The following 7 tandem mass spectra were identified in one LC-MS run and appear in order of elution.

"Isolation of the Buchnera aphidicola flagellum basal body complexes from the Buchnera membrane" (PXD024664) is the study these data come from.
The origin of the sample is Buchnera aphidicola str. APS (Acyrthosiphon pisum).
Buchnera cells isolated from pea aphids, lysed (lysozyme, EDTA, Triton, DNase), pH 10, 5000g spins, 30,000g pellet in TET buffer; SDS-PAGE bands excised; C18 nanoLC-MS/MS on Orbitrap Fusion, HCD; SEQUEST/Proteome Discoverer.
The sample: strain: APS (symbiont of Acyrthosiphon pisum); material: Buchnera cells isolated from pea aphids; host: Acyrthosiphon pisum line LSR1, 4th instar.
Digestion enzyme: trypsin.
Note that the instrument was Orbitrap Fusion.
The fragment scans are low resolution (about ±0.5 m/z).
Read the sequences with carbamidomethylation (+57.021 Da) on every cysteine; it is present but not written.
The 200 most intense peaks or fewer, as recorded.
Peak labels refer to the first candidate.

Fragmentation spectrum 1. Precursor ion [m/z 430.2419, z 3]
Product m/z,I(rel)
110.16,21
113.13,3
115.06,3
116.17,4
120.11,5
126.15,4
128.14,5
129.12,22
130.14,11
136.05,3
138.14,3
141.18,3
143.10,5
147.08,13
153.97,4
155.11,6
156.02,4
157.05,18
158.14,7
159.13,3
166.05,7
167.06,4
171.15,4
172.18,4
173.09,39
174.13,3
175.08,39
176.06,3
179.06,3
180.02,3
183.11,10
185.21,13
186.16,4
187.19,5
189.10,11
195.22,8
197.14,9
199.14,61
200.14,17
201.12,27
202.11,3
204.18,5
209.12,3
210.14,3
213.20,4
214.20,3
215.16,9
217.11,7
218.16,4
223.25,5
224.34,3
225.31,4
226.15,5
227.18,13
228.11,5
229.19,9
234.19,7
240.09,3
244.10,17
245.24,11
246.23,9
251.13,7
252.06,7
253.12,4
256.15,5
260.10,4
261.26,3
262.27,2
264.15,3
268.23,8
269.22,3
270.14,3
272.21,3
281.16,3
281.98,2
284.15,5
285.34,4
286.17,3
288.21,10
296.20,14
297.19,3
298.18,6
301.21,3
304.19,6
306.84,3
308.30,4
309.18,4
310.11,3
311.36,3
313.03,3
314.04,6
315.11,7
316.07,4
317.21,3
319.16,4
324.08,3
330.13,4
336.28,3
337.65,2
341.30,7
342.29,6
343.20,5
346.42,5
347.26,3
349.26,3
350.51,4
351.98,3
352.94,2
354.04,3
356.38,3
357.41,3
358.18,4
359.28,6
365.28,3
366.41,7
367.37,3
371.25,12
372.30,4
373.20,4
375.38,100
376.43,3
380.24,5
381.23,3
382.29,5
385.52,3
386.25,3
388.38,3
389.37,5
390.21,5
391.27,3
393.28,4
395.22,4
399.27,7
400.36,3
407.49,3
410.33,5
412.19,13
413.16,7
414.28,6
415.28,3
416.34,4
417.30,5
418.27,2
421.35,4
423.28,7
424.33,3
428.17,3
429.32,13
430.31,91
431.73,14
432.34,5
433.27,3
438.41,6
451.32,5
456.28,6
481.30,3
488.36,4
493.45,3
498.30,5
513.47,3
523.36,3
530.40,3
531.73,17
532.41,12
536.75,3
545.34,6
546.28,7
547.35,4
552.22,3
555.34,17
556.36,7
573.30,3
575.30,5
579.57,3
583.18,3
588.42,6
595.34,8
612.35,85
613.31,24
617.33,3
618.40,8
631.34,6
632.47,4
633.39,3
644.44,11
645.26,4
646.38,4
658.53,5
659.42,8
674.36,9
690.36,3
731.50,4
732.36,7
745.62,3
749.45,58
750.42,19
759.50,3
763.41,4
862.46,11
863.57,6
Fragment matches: 175.08 y1 +R, 498.30 y4 +GHE, 555.34 y5 +G, 612.35 y6 +G, 749.45 y7 +H, 375.38 y7++, 862.46 y8 +I, 531.73 y10++ +SL, 227.18 b2 +LL, 296.20 b3-H2O, 199.14 a2, 110.16 Imm-H, 556.36 y5 isotope, 613.31 y6 isotope, 750.42 y7 isotope, 863.57 y8 isotope
Rank 1: LLSLIHGGGHER
Reliability: 99%
Monoisotopic mass: 1287.7048 Da

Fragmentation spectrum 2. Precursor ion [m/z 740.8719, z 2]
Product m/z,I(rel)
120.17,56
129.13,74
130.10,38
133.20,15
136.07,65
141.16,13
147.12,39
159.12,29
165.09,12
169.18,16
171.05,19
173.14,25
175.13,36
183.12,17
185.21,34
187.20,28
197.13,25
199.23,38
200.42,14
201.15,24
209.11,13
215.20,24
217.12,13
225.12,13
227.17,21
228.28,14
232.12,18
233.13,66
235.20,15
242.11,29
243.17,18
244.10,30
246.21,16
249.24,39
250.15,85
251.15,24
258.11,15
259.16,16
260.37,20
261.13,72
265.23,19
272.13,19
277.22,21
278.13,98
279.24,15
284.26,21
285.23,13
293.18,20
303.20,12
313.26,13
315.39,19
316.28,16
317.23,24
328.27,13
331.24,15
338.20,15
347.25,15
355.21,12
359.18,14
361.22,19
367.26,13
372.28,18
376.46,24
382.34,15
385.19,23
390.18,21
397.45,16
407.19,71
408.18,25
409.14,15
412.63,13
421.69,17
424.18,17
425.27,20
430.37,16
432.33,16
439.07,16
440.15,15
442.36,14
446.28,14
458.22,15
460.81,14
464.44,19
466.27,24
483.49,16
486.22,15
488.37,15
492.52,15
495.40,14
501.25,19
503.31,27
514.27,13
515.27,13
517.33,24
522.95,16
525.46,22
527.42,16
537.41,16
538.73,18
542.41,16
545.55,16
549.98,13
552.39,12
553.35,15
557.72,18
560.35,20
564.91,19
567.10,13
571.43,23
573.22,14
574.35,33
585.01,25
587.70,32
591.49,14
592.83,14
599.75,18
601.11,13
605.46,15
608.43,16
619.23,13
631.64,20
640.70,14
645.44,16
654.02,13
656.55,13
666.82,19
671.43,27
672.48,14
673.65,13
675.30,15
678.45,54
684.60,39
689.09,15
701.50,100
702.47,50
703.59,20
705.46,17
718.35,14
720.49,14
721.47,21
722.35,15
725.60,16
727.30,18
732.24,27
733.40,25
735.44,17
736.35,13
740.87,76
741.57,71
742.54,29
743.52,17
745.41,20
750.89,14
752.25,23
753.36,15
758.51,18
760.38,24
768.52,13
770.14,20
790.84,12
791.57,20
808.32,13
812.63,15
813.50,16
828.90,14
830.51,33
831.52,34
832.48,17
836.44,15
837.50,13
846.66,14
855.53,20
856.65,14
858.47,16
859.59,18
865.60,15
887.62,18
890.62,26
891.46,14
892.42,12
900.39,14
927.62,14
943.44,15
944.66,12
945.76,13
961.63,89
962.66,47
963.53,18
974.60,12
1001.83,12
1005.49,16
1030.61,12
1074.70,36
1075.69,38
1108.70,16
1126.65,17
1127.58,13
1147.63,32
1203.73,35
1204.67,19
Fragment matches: 147.12 y1 +K, 317.23 y3 +GL, 430.37 y4 +I, 517.33 y5 +S, 701.50 y7 +PS, 830.51 y8 +E, 961.63 y9 +M, 1074.70 y10 +I, 1203.73 y11 +E, 278.13 b2 +NY, 407.19 b3 +E, 129.13 y1-H2O, 261.13 b2-NH3, 390.18 b3-NH3, 503.31 b4-NH3, 250.15 a2, 136.07 Imm-Y, 408.18 b3 isotope, 702.47 y7 isotope, 962.66 y9 isotope, 1204.67 y11 isotope
Rank 1: NYEIMEPSSIGLK
Reliability: 99%
Monoisotopic mass: 1479.7279 Da

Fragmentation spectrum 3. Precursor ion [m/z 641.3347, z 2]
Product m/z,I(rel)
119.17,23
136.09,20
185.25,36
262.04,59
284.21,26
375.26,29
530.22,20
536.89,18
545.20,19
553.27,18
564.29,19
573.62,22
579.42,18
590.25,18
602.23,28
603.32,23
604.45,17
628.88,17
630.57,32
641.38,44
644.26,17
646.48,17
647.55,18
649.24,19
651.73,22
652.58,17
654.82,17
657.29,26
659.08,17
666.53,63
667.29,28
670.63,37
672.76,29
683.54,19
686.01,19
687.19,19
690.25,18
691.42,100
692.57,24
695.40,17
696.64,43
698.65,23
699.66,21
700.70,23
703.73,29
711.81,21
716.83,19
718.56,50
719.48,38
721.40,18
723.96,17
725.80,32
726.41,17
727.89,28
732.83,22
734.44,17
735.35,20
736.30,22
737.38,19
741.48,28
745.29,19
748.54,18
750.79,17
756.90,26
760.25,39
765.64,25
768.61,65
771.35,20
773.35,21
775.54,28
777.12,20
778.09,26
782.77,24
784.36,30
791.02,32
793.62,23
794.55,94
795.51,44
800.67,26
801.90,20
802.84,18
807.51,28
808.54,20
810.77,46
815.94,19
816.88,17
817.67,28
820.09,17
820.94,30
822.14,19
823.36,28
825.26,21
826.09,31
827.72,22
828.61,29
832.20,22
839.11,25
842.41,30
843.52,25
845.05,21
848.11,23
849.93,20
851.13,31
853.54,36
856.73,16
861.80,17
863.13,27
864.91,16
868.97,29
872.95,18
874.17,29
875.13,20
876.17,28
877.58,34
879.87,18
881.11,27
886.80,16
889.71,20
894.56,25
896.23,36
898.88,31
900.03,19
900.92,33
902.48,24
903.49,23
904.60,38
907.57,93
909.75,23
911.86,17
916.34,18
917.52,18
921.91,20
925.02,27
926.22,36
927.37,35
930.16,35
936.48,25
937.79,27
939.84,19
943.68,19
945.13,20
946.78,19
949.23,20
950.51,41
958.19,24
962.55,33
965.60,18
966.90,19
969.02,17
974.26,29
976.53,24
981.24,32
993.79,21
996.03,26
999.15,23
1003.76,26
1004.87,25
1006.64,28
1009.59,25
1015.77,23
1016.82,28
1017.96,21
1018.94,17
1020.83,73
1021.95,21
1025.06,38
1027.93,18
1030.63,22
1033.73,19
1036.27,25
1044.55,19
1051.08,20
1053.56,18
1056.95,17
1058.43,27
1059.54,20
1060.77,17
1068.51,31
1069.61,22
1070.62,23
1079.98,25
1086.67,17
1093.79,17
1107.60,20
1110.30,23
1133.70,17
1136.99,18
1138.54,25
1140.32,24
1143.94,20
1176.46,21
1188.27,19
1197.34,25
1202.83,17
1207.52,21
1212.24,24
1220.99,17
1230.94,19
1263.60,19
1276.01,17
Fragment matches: 579.42 y5, 666.53 y6 +S, 794.55 y7 +Q, 907.57 y8 +I, 1020.83 y9 +L, 262.04 b2 +TC, 375.26 b3 +L, 1107.60 b10, 795.51 y7 isotope, 1021.95 y9 isotope
Rank 1: TCLIQSSLFGR
Reliability: 90%
Monoisotopic mass: 1280.6547 Da

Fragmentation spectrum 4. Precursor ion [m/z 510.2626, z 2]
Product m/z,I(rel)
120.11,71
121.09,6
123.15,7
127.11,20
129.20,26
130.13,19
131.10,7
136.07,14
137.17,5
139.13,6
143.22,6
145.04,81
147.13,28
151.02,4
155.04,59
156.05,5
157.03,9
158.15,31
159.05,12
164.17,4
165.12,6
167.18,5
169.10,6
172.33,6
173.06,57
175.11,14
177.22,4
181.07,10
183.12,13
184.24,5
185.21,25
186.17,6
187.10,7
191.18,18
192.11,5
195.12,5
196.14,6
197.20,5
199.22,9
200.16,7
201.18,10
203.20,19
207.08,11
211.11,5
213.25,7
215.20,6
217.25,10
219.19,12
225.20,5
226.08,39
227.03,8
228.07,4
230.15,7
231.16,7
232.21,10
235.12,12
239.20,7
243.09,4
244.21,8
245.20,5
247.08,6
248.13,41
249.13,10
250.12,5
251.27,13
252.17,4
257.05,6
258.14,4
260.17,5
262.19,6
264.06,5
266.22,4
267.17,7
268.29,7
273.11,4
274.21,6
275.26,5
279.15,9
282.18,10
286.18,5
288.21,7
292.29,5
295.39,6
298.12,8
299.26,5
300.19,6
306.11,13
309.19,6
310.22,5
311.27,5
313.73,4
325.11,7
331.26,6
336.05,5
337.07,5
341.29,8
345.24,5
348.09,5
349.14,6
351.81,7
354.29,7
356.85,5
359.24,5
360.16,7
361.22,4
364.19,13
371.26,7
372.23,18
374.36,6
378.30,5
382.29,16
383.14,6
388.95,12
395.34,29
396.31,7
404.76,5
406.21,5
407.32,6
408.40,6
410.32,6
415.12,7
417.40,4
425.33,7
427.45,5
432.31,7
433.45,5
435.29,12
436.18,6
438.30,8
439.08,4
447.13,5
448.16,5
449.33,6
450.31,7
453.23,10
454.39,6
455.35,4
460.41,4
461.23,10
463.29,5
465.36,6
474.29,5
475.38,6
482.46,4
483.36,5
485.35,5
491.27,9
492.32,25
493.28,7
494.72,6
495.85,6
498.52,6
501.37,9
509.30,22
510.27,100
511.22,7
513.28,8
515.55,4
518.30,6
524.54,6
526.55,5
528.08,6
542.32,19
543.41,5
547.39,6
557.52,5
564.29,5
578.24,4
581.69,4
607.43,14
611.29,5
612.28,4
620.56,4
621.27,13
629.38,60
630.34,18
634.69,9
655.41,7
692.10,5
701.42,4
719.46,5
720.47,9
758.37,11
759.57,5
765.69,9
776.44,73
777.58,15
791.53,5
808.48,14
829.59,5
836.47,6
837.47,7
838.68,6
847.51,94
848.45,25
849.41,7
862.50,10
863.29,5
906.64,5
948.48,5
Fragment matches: 147.13 y1 +K, 248.13 y2 +T, 395.34 y3 +F, 542.32 y4 +F, 629.38 y5 +S, 776.44 y6 +F, 388.95 y6++, 847.51 y7 +A, 948.48 y8 +T, 173.06 b2 +AT, 244.21 b3 +A, 758.37 y6-H2O, 155.04 b2-H2O, 226.08 b3-H2O, 145.04 a2, 501.37 parent-H2O++, 120.11 Imm-F, 396.31 y3 isotope, 543.41 y4 isotope, 630.34 y5 isotope, 759.57 y6-H2O isotope, 777.58 y6 isotope, 848.45 y7 isotope
Rank 1: ATAFSFFTK
Reliability: 99%
Monoisotopic mass: 1018.5124 Da

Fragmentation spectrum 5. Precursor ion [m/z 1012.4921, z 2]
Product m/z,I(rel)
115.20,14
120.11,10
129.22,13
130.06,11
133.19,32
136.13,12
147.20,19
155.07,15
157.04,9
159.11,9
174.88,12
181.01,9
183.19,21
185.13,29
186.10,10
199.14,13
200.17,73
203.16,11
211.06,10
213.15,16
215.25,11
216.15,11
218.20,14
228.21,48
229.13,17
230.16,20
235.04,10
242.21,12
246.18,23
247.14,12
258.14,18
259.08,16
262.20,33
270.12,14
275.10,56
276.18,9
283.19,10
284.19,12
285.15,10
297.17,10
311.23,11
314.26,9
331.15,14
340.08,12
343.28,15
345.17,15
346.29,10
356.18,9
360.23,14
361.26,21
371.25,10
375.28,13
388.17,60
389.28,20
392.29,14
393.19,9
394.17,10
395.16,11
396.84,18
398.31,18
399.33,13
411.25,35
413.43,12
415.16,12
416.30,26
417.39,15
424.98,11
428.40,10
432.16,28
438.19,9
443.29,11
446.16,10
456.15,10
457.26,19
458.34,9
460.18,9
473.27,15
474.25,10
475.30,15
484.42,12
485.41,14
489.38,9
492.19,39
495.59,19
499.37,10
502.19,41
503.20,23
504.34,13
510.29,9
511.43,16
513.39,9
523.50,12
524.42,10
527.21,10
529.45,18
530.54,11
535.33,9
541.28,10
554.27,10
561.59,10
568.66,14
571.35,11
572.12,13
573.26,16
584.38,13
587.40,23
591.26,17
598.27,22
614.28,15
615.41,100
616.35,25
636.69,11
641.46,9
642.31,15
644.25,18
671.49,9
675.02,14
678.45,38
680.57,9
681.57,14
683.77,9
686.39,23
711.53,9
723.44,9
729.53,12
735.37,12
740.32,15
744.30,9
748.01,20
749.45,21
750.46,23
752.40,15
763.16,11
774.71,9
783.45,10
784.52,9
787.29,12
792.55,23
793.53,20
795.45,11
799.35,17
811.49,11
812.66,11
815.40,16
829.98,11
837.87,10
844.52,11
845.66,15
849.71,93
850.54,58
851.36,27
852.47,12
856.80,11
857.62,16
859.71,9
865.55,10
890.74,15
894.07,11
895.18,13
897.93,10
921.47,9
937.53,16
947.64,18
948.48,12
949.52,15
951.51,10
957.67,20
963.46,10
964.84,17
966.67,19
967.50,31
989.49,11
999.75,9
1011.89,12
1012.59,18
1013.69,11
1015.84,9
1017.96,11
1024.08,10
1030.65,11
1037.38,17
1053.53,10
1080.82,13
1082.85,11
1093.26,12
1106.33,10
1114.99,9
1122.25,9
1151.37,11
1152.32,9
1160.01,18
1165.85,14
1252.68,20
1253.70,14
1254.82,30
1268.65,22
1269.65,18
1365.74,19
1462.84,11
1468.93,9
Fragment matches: 246.18 y2 +AR, 361.26 y3 +D, 686.39 y6 +LLV, 999.75 y9 +LSI, 1462.84 y13, 262.20 b2 +NM(+15.99), 750.46 b8, 228.21 y2-H2O, 416.30 b4-H2O, 473.27 b5-H2O
Rank 1: NM(+15.99)ATGASTCDLSILLVDAR
Reliability: 90%
Monoisotopic mass: 2022.9714 Da

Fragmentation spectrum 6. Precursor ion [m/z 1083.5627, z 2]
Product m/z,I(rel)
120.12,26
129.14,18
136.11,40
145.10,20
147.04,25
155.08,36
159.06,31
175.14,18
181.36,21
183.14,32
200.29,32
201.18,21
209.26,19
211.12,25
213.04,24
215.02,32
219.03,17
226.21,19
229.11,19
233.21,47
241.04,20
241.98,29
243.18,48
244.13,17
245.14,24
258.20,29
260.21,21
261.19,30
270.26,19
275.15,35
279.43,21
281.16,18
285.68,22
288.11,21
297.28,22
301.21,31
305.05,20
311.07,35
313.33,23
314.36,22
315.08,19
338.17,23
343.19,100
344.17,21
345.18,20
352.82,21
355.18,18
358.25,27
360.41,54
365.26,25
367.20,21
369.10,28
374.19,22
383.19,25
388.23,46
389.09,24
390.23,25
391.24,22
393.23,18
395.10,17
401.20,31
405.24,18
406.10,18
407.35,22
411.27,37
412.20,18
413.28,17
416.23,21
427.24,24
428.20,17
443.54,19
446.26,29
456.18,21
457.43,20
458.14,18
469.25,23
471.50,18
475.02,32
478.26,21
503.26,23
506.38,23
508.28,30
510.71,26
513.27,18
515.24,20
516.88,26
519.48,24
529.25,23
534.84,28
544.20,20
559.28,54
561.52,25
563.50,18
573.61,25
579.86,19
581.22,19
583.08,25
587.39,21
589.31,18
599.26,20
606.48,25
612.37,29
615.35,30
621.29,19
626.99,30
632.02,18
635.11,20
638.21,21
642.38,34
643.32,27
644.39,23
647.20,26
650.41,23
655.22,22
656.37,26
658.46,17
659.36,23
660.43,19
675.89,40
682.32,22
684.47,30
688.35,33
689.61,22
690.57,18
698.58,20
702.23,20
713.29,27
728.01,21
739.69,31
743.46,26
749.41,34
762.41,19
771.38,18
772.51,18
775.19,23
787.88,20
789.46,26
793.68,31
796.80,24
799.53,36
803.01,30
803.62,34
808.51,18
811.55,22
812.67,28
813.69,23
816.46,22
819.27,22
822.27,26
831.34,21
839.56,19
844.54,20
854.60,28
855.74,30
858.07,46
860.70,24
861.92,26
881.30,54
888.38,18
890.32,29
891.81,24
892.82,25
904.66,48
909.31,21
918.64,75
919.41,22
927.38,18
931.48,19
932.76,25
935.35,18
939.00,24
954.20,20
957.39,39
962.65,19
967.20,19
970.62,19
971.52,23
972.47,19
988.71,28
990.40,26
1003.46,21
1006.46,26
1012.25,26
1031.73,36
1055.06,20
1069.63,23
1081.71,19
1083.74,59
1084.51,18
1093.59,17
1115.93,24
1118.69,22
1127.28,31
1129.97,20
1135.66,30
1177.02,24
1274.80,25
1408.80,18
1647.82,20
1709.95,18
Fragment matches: 147.04 y1 +K, 446.26 y4 +AVE, 559.28 y5 +L, 658.46 y6 +V, 918.64 y8 +PY, 1031.73 y9 +L, 1274.80 y11 +NE, 1647.82 y15, 881.30 y16++ +L, 243.18 b2 +IE, 406.10 b3 +Y, 519.48 b4 +L, 1006.46 b9, 1135.66 b10 +E, 129.14 y1-H2O, 388.23 b3-H2O, 615.35 b6-H2O, 215.02 a2, 136.11 Imm-Y
Rank 1: IEYLGGCVNELPYVLAVEK
Reliability: 99%
Monoisotopic mass: 2165.1078 Da

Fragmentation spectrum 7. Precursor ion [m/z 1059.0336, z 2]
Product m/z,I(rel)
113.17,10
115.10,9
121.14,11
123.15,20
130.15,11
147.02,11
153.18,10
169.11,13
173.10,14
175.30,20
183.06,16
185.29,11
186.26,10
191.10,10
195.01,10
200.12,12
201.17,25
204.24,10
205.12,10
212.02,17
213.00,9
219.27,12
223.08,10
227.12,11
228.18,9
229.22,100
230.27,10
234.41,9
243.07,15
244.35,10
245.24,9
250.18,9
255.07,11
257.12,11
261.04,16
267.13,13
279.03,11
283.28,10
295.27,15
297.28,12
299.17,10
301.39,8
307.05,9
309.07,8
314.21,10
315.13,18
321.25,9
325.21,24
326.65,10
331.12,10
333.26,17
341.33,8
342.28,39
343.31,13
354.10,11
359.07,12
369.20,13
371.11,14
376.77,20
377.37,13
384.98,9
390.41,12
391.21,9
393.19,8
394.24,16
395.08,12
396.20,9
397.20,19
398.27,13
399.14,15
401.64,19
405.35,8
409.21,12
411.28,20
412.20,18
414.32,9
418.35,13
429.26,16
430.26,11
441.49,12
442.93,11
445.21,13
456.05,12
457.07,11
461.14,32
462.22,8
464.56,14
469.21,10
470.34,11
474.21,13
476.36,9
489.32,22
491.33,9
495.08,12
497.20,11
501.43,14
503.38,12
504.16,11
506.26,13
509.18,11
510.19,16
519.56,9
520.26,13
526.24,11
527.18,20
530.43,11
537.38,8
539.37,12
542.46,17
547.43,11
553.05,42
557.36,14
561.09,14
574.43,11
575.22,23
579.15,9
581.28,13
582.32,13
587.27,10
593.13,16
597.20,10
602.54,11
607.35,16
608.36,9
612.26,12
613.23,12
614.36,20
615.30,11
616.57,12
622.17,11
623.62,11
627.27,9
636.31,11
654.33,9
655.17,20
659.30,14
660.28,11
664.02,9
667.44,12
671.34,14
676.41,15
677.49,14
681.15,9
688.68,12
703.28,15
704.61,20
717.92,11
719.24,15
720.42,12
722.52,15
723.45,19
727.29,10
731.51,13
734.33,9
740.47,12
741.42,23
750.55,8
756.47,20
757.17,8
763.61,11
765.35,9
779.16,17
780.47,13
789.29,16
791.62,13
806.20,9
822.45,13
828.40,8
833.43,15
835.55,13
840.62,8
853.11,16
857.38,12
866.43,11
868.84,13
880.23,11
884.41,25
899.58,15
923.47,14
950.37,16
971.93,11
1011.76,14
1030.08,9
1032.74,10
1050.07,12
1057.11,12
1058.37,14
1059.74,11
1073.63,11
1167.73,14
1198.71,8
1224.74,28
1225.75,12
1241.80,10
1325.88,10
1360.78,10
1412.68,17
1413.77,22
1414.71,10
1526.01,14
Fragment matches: 204.24 y2 +GK, 333.26 y3 +E, 722.52 y6 +EFI, 835.55 y7 +L, 1167.73 y11, 1224.74 y12 +G, 1325.88 y13 +T, 1412.68 y14 +S, 1526.01 y15 +I, 229.22 b2 +NN, 342.28 b3 +I, 429.26 b4 +S, 325.21 b3-NH3, 411.28 b4-H2O, 574.43 b5-H2O, 201.17 a2, 314.21 a3, 1050.07 parent-H2O++, 1225.75 y12 isotope
Rank 1: NNISYISTGGGAFLEFIEGK
Reliability: 99%
Monoisotopic mass: 2116.0477 Da